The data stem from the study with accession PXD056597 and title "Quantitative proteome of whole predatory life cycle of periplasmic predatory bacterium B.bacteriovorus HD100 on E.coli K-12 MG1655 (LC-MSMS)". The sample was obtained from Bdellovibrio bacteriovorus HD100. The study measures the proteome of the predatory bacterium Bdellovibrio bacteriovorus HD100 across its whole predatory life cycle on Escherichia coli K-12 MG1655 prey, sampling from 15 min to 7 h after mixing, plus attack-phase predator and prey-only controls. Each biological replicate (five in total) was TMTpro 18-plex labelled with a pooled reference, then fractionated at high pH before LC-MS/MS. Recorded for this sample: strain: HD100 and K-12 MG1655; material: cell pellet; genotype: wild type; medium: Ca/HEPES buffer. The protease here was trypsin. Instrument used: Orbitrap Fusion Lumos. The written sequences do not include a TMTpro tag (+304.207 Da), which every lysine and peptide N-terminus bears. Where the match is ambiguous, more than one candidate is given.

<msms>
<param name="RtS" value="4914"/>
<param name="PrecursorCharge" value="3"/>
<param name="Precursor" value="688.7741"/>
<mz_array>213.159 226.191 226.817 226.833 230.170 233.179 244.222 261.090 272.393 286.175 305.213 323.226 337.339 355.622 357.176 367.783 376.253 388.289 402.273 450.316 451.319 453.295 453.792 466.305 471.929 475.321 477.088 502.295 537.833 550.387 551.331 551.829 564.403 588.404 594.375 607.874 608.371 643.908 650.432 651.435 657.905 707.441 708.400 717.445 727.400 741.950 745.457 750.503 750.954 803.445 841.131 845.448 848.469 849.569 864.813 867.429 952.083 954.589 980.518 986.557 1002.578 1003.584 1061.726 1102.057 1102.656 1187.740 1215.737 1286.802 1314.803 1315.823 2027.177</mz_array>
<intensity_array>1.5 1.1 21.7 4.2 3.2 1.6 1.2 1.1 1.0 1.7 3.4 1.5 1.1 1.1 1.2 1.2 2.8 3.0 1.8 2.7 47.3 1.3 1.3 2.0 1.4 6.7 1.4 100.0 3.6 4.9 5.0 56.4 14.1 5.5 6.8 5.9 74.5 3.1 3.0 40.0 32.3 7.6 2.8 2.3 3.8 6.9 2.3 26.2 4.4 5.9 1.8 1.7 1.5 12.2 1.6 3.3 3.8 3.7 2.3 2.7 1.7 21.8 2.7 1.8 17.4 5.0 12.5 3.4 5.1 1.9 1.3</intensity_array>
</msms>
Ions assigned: int VI = 213.159, int VVS = 286.175, intact tag = 305.213, y1 = 451.319, b7^2+ = 502.295, b8^2+ = 551.829, y2 = 564.403, b9^2+ = 608.371, y3 = 651.435, b10^2+ = 657.905, b11^2+ = 707.441, y11^2+ = 717.445, b12-H2O^2+ = 741.950, y4 = 750.503, b12^2+ = 750.954, y5 = 849.569, b7-NH3 = 986.557, b7 = 1003.584, y7 = 1061.726, b8 = 1102.656, a9 = 1187.740, b9 = 1215.737, a10 = 1286.802, b10 = 1314.803
Call: RVASIGDVIVVSIK
Est. probability: 99%
Mods: only the fixed ones; Formula: C81[13C]14H168N20[15N]4O25; Error: +2.0 ppm; Backbone bonds with an ion: 8 of 13; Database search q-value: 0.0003; Protein's organism: Bdellovibrio bacteriovorus; Observed mass: 2063.300 Da